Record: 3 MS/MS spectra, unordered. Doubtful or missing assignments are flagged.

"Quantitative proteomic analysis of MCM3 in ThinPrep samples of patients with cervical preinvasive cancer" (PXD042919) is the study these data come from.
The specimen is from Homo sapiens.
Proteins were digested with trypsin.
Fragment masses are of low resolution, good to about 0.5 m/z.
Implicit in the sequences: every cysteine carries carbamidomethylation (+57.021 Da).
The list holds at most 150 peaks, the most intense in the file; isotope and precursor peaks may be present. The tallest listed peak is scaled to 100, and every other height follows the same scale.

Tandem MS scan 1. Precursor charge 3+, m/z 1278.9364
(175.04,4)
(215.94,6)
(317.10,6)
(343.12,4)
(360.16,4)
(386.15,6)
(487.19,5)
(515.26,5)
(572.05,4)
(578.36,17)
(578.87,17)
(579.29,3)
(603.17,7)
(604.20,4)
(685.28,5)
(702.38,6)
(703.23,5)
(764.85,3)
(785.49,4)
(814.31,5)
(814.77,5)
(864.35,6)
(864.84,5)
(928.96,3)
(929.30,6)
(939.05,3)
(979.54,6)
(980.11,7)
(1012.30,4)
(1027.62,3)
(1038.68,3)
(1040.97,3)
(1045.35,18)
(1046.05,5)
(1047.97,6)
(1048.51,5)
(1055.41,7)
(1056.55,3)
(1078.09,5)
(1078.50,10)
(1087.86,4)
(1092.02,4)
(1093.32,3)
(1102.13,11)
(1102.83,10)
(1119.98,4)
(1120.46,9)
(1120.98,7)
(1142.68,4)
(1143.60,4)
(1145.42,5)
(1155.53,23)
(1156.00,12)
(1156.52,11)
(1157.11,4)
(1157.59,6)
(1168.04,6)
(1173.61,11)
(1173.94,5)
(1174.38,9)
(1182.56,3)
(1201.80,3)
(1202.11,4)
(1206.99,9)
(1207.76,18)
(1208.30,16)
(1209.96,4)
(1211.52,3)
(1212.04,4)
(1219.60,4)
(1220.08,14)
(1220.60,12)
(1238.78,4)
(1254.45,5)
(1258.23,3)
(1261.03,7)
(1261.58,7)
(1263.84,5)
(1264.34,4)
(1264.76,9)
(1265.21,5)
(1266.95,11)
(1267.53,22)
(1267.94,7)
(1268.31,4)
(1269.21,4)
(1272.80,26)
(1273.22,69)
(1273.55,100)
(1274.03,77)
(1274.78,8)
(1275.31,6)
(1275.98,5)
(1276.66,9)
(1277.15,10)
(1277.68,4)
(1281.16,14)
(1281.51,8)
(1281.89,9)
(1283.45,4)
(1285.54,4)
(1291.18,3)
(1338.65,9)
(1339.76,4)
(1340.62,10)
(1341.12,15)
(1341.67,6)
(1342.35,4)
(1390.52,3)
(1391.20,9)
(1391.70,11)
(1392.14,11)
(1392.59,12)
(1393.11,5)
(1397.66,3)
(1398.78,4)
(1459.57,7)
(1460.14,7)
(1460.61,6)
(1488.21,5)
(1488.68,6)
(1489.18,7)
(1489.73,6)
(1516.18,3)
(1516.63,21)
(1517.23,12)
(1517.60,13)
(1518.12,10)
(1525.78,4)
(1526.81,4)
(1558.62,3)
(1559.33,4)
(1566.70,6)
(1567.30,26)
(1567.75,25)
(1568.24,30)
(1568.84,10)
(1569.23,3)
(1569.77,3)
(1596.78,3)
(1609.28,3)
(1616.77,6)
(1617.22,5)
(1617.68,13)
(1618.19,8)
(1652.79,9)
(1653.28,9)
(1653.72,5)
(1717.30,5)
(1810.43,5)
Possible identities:
1) SQTSQAVTGGHTQIQAGSHTETVEQDRSQ[Deamidated]TVSHGGAR 0.75
2) SQTSQAVTGGHTQIQAGSHTETVEQ[Deamidated]DRSQTVSHGGAR 0.10
3) something unlisted 0.15
Explained peaks under the best match: b25-H2O++ or b25-NH3++ 1274.03; precursor-H2O+++ 1273.22; y30++ 1567.30; b12+ 1155.53; y29++ 1516.63; b12++ 578.36; y25++ 1341.12; y23++ 1220.08; y22++ 1156.00; y34+++ 1173.61; y32+++ 1102.13; y26++ 1391.20; b17+ 1652.79; y24++ 1276.66; y21++ 1120.46; b6+ 603.17; y18++ 980.11; b2+ 215.94; y31++ 1616.77; b4-H2O+ 386.15; b3+ 317.10; b7+ 702.38; y28++ 1488.21; y19++ 1048.51; y35++ 1810.43; y4+ 360.16; b13+ 1283.45; y1+ 175.04; y20++ 1092.02; b19++ 939.05

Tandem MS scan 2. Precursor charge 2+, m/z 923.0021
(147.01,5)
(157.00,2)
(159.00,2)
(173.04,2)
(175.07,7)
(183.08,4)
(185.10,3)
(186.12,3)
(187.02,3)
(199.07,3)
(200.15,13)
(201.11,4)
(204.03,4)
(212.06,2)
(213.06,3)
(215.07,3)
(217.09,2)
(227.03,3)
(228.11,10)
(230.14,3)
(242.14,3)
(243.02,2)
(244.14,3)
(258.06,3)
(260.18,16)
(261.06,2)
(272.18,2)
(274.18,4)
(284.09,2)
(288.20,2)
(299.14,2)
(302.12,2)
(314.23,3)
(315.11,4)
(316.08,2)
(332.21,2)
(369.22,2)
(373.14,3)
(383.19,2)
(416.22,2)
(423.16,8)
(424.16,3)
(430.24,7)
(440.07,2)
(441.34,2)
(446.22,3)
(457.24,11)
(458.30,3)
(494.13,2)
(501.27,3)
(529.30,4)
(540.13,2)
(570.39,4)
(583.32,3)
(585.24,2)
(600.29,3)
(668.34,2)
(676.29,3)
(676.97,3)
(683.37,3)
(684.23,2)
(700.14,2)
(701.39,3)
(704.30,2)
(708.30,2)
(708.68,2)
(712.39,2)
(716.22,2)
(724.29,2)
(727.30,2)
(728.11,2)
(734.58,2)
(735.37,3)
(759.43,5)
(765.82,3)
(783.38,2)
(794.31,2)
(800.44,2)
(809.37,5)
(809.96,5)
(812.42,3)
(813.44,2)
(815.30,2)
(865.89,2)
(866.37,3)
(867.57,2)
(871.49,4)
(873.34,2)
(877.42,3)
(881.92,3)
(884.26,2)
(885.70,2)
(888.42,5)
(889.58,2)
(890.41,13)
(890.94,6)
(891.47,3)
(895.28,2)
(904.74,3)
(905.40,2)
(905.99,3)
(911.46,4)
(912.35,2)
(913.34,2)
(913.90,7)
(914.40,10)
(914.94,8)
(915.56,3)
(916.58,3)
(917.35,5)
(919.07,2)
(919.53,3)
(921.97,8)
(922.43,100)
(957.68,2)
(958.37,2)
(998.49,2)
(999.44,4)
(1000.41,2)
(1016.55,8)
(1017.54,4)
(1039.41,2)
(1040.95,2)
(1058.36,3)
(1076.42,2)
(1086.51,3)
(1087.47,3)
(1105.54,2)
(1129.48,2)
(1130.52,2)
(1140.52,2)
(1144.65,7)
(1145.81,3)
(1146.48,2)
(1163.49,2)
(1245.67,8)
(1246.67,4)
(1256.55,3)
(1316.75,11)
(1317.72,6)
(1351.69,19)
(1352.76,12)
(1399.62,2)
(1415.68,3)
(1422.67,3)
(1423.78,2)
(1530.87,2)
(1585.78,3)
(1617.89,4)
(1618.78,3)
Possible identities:
1) NLSDVATKQEGLE[Methyl]SVLK 0.85
2) something unlisted 0.15
Calculated mass: 1843.9891 Da; Precursor error: +0.3 ppm; Cleavages seen: 13 of 16
Explained peaks: y2+ 260.18; a2+ 200.15; y12+ 1316.75; precursor-H2O++ 914.40; b2+ 228.11; y11+ 1245.67; y9+ 1016.55; precursor-NH3++ 914.94; b4+ 430.24; y10+ 1144.65; y12+ isotope 1317.72; y8+ 888.42; y1+ 147.01; y7+ 759.43; y15+ 1617.89; y11+ isotope 1246.67; b5+ 529.30; b3+ 315.11; y9+ isotope 1017.54; y8-NH3+ 871.49; b15+ 1585.78; b6+ 600.29; a5+ 501.27; y4+ 446.22; b7-H2O+ 683.37; y10+ isotope 1145.81; b12+ 1256.55; b10+ 1086.51; b6-NH3+ 583.32; y15+ isotope 1618.78; b7+ 701.39; b8-NH3+ 812.42; y2-H2O+ 242.14; y9-H2O+ 998.49; y8+ isotope 889.58; y14+ 1530.87; b13+ 1399.62

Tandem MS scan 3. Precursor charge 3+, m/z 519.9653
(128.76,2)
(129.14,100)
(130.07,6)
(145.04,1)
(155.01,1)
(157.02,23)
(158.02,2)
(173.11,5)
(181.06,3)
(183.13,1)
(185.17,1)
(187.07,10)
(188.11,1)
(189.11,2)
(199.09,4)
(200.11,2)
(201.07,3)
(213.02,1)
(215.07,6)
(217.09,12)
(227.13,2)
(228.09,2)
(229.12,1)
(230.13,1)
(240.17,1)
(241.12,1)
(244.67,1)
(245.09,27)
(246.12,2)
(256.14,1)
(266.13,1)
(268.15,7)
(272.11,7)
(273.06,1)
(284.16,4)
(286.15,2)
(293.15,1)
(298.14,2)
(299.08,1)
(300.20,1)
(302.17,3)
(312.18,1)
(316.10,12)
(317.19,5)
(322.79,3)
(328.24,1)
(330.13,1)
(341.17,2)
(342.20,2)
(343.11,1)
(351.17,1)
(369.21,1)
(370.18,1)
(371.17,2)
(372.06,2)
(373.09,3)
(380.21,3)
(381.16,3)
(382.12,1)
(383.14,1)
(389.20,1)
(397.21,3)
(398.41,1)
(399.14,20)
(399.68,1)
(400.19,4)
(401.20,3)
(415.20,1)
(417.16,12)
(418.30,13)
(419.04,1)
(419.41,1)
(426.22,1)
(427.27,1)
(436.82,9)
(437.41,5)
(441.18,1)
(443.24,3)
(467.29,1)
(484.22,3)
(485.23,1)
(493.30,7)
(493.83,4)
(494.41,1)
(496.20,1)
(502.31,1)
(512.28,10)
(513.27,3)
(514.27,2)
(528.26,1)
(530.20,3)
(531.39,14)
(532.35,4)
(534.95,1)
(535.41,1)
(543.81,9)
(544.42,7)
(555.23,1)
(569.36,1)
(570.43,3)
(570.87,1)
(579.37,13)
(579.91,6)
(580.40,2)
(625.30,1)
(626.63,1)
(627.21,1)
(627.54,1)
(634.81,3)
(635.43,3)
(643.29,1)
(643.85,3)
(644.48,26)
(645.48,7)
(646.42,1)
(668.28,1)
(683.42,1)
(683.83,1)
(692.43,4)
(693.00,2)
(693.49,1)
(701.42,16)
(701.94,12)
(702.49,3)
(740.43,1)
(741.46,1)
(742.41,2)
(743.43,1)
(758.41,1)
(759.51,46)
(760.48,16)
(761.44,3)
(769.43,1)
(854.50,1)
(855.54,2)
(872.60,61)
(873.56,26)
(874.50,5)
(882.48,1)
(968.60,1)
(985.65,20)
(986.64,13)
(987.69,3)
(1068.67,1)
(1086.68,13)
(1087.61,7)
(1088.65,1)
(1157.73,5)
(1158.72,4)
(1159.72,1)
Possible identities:
1) GVDEATIIDILTK[Methyl]R 0.50
2) GVDEATIIDILTKR[Methyl] 0.40
Explained peaks under the best match: a2+ 129.14; y7+ 872.60; y6+ 759.51; y7+ isotope 873.56; y5+ 644.48; b2+ or y1-H2O+ 157.02; y8+ 985.65; y12++ 701.42; y6+ isotope 760.48; y4+ 531.39; y3+ 418.30; y9+ 1086.68; y10++ 579.37; y8+ isotope 986.64; y9++ 543.81; y7++ 436.82; y9+ isotope 1087.61; y5+ isotope 645.48; y8++ 493.30; b3+ 272.11; y10+ 1157.73; y4+ isotope 532.35; y10+ isotope 1158.72; y5++ 322.79